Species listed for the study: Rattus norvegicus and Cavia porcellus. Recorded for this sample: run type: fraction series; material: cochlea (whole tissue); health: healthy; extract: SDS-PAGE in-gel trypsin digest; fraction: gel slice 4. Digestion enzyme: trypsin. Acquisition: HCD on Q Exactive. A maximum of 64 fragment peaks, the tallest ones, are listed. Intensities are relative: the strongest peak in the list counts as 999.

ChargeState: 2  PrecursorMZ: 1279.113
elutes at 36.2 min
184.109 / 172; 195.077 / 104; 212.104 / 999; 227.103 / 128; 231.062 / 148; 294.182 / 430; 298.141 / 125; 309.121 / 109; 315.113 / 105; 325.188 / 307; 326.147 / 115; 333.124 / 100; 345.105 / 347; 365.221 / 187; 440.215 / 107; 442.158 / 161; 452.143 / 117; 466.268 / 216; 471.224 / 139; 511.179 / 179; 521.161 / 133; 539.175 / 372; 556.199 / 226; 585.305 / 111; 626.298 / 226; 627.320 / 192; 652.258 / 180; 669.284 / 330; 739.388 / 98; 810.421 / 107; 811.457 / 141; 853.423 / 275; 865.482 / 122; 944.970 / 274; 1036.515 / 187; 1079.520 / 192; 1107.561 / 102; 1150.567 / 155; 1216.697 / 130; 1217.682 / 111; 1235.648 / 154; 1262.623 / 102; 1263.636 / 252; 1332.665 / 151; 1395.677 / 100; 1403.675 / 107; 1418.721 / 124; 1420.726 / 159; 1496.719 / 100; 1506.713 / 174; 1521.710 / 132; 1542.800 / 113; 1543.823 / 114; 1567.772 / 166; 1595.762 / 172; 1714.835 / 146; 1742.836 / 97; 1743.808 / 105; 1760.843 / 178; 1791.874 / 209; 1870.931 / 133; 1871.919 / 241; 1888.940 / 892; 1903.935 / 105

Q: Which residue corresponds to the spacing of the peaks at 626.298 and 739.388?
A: Measured gap 113.090 versus residue mass 113.084: a match to leucine or isoleucine (L/I).

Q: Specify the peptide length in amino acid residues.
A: Peptide length = 22 residues.

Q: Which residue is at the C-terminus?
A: Lysine (K)

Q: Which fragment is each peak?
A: 184.11 (internal NP-CO) | 212.10 (internal NP) | 227.10 (internal PE) | 231.06 (b2) | 294.18 (y2) | 298.14 (internal PEA) | 315.11 (internal C(cam)TA-H2O) | 325.19 (internal PNL) | 326.15 (internal NPN) | 333.12 (internal C(cam)TA) | 345.11 (b3) | 365.22 (y3) | 442.16 (b4) | 466.27 (y4) | 471.22 (internal PPFE) | 539.18 (b5-NH3) | 556.20 (b5) | 626.30 (y5) | 652.26 (b6-NH3) | 669.28 (b6) | 739.39 (y6) | 810.42 (y7) | 944.97 (y16++) | 1036.52 (y9) | 1262.62 (y11) | 1418.72 (y12) | 1521.71 (b13) | 1791.87 (y15) | 1870.93 (y16-H2O) | 1871.92 (y16-NH3) | 1888.94 (y16)

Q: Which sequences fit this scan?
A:
1) DDNPNLPPFERPEPEALC(cam)TAFK (almost certain, 99%)

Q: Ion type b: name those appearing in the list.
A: b2, b3, b4, b5, b6 and b13.

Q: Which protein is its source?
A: Albumin (ALB, Q6WDN9, Cavia porcellus), residues 131 to 152.

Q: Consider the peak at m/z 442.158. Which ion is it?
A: The identity of the m/z 442.158 peak is b4: the first 4 residues (DDNP), charge 1+.